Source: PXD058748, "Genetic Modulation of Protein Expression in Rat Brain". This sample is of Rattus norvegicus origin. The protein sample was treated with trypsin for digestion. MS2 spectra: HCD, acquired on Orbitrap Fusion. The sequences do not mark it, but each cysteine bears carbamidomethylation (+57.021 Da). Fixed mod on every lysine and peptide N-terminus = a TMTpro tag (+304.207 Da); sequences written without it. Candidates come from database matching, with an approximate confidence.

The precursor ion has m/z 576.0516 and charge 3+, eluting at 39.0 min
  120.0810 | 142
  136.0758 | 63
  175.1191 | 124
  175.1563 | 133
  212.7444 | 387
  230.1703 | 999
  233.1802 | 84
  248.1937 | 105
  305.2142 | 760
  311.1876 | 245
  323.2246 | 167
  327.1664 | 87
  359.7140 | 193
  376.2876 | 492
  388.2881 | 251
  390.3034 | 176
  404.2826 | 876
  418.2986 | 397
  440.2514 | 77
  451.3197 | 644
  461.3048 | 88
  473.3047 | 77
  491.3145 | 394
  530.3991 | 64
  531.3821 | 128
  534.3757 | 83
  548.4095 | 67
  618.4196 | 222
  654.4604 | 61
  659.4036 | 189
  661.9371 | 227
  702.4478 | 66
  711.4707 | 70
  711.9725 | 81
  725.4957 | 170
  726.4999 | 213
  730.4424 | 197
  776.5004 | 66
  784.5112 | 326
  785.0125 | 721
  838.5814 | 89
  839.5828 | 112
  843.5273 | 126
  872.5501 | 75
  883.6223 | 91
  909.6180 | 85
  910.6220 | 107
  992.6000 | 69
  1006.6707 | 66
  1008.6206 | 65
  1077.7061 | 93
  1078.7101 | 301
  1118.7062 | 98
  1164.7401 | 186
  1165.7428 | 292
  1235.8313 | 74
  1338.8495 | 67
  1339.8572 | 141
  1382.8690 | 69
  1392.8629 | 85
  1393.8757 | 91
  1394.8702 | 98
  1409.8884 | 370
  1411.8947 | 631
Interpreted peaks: y1 +K 451.3197, y2 +K 883.6223, y4²⁺ +AL 534.3757, y6 +PA 1235.8313, y6²⁺ 618.4196, y7²⁺ +S 661.9371, b1 +V 404.2826, b2 +S 491.3145, b4 +PA 659.4036, b5 +A 730.4424, b6 +L 843.5273, b2-H2O 473.3047, a1 376.2876, a5 702.4478, int(SPAA) 327.1664, cleaved tag 305.2142
Potential peptides:
#1 VSPAALKK - 0.80
#2 VSPAAIKK - 0.20